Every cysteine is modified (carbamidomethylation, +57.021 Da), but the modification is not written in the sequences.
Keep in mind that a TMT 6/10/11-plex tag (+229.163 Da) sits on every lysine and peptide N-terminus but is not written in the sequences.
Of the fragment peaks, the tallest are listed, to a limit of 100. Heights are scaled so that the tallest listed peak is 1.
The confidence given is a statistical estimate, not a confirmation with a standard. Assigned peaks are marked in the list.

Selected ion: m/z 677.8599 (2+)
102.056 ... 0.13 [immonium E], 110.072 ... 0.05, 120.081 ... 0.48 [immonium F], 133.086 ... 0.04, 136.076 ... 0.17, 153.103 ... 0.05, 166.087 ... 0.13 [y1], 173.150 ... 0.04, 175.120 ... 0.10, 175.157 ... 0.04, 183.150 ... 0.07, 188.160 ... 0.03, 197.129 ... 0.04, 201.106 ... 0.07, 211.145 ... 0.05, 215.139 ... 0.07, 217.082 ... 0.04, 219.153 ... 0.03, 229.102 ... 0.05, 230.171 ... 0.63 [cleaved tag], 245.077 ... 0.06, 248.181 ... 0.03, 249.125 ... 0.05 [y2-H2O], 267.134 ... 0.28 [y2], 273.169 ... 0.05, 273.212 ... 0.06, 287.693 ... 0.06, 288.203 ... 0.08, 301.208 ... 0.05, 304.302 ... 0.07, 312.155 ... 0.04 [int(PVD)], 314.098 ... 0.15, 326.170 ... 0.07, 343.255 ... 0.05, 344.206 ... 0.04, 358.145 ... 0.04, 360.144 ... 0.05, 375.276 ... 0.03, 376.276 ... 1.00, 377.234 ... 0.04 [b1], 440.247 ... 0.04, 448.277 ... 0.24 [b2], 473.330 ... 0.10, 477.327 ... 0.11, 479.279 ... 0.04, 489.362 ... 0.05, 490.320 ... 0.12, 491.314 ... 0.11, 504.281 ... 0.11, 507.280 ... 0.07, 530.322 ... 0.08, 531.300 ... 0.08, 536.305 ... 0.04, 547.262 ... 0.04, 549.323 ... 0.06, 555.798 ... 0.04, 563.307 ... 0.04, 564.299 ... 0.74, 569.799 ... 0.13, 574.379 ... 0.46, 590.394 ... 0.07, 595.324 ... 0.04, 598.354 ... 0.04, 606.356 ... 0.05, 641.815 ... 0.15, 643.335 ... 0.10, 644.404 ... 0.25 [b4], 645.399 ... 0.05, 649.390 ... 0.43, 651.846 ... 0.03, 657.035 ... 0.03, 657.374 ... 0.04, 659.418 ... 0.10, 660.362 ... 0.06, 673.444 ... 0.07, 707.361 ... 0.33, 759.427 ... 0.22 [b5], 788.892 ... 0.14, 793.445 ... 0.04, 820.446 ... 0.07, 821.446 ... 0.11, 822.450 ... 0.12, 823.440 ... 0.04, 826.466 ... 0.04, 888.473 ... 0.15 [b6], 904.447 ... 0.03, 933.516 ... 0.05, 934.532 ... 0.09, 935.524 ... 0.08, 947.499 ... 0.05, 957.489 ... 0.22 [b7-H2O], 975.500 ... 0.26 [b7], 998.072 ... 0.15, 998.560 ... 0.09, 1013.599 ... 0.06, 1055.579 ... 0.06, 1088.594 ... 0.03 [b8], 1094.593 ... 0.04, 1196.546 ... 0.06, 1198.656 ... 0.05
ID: FAPVDESITF, 99%
Mods: only the fixed ones; Molecular formula: C61[13C]4H96N11[15N]O19; Monoisotopic mass: 1353.7019 Da; Error: +2.5 ppm; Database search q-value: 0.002; Measured neutral mass: 1353.705 Da; Stretches of unproven order: P3-V4

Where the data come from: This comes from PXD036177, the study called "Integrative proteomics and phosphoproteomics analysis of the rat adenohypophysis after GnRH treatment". The origin of the sample is Rattus norvegicus. Peptides were generated by digestion with trypsin. Setup: Q Exactive HF, HCD.